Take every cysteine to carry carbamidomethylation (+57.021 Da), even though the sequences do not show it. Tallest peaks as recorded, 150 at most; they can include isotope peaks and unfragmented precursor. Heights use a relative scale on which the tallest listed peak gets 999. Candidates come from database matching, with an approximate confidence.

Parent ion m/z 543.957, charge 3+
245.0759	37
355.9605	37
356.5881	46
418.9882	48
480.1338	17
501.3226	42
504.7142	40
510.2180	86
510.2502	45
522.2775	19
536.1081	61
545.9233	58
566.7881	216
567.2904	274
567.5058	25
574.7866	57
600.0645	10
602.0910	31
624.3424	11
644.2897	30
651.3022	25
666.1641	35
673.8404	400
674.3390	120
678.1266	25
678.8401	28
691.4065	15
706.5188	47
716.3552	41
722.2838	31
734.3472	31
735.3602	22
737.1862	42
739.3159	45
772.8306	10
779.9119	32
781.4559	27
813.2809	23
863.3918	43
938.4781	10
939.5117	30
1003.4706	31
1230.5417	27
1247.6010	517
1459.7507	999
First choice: AVLVDIREPDEFAR, probability 0.99
Chemical formula: C72H116N20O23
Bonds covered: 8 of 13
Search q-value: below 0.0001
Organism: Caulobacter vibrioides
Observed mass: 1628.849 Da
Assigned peaks:
245.08	int DE
510.25	y8²⁺
566.79	y9²⁺
567.29	y9²⁺ isotope
673.84	y11²⁺
674.34	y11²⁺ isotope
734.35	y6
779.91	y13²⁺
863.39	y7
1247.60	y10
1459.75	y12

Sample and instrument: Sample species: Caulobacter vibrioides NA1000. Sample details: strain: NA1000; medium: PYE. Proteins were subjected to digestion with trypsin. Spectra were acquired on timsTOF Pro.